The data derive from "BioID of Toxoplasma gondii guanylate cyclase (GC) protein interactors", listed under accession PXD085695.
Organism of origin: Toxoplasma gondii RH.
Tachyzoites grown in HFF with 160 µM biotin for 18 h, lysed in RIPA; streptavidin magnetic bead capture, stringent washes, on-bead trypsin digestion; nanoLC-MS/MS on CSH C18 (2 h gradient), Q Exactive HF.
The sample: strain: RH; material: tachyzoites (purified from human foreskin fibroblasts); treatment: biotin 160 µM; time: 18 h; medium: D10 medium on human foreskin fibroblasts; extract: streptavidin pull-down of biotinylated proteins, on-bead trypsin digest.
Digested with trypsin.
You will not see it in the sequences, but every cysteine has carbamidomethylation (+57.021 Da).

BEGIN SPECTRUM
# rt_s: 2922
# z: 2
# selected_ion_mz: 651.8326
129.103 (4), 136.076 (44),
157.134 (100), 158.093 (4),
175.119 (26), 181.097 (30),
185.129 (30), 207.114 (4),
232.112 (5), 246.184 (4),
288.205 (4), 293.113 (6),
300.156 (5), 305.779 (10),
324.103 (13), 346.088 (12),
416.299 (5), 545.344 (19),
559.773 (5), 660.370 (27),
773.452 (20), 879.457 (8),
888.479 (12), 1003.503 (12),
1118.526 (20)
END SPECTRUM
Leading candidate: ALDDDIDEKLR (near certain, 99%)
Modifications: none
Theoretical neutral mass: 1301.6463 Da
Precursor mass error: +3.3 ppm
Bond coverage: 9 of 10
Source protein: Putative U1 snRNP-associated protein Usp106 (BN1205_071760, B9PLM3)
Order not shown by the fragments: A1-L2
Marked peaks:
| m/z | ion |
|---|---|
| 157.134 | a2 |
| 158.093 | y1-NH3 |
| 175.119 | y1 |
| 185.129 | b2 |
| 288.205 | y2 |
| 300.156 | b3 |
| 346.088 | internal-DDD |
| 416.299 | y3 |
| 545.344 | y4 |
| 559.773 | y9^2+ |
| 660.370 | y5 |
| 773.452 | y6 |
| 888.479 | y7 |
| 1003.503 | y8 |
| 1118.526 | y9 |